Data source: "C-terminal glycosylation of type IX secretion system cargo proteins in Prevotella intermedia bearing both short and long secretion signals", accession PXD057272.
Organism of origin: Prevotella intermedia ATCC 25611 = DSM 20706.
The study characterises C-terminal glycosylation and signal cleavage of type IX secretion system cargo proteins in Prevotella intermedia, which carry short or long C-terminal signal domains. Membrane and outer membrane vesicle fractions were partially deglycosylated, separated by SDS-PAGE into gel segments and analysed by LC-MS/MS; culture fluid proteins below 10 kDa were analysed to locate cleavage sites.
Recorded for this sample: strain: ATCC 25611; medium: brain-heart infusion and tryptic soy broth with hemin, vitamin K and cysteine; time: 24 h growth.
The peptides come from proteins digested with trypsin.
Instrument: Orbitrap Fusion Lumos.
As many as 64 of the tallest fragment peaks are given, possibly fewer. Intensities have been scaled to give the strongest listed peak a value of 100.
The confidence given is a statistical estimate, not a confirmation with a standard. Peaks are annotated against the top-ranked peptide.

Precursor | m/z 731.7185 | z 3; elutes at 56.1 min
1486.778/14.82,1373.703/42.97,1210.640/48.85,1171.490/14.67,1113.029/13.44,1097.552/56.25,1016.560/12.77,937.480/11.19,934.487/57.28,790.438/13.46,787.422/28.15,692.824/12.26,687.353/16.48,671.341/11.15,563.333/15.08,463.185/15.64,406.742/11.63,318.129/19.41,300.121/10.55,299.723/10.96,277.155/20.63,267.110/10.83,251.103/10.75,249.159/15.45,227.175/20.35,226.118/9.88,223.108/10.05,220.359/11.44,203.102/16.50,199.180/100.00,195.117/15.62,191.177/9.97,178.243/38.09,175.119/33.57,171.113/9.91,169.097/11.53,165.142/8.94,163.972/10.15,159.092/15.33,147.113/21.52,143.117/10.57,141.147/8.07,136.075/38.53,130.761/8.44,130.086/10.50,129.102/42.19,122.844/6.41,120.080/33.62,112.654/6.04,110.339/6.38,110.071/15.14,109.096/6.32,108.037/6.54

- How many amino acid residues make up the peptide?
  The peptide is 17 residues long.

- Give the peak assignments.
  imm(H) (110.071), imm(F) (120.080), imm(Y) (136.075), y1+ (175.119), a2+ (199.180), internal SY-CO (223.108), b2+ (227.175), internal YL-CO (249.159), internal SY (251.103), internal YL (277.155), internal TES-H2O (300.121), internal TES (318.129), y4+ (563.333), y10++ (687.353), y6+ (787.422), y7+ (934.487), y8+ (1097.552), y9+ (1210.640), y10+ (1373.703), y11+ (1486.778)

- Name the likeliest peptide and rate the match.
  IITESYLYLYFSHFIQR - secure